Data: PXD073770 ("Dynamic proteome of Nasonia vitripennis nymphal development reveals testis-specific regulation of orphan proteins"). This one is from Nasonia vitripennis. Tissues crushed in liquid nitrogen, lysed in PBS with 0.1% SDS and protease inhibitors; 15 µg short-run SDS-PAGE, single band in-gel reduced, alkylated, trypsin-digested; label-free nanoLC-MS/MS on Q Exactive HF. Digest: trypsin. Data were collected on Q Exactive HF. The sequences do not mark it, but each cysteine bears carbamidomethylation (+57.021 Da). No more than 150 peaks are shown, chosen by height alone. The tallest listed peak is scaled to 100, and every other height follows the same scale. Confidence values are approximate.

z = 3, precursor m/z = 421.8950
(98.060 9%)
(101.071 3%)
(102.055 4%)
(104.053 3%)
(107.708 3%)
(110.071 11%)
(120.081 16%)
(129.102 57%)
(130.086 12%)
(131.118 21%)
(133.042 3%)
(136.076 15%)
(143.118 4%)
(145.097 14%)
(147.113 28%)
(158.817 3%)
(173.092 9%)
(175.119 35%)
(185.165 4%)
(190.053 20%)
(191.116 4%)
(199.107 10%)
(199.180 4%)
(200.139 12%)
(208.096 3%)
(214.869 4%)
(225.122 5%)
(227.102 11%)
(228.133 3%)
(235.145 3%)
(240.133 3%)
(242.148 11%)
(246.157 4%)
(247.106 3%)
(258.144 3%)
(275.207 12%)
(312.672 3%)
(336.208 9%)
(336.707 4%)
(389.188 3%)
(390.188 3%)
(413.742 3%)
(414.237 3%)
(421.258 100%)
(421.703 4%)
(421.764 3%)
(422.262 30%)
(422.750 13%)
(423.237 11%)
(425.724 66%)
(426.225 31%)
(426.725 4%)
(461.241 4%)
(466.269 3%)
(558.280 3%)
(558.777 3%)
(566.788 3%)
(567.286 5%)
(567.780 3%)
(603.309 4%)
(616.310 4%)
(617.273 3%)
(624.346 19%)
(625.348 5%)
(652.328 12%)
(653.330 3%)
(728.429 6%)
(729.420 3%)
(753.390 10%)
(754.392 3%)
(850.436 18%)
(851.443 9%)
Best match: LQTAPEGTYKR, 99%
Mods: none; Theoretical neutral mass: 1262.6619 Da; Explained intensity: 33%; Bond coverage: 7 of 10; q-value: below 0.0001; Source protein: Congested-like trachea protein (100120698, A0A7M7HED5); Neutral mass: 1262.663 Da; Order taken from the database: L1-Q2, G7-T8, Y9-K10
Peaks accounted for:
m/z 425.724: y7²⁺
m/z 175.119: y1
m/z 426.225: y7²⁺ iso1
m/z 624.346: y5
m/z 850.436: y7
m/z 136.076: immonium Y
m/z 242.148: b2
m/z 753.390: y6
m/z 851.443: y7 iso1
m/z 225.122: b2-NH3
m/z 625.348: y5 iso1
m/z 567.286: y10-NH3²⁺
m/z 461.241: y8²⁺
m/z 426.725: y7²⁺ iso2
m/z 102.055: immonium E
m/z 101.071: immonium Q
m/z 754.392: y6 iso1
m/z 312.672: y5²⁺
m/z 414.237: b4
m/z 566.788: y10-H2O²⁺
m/z 466.269: y3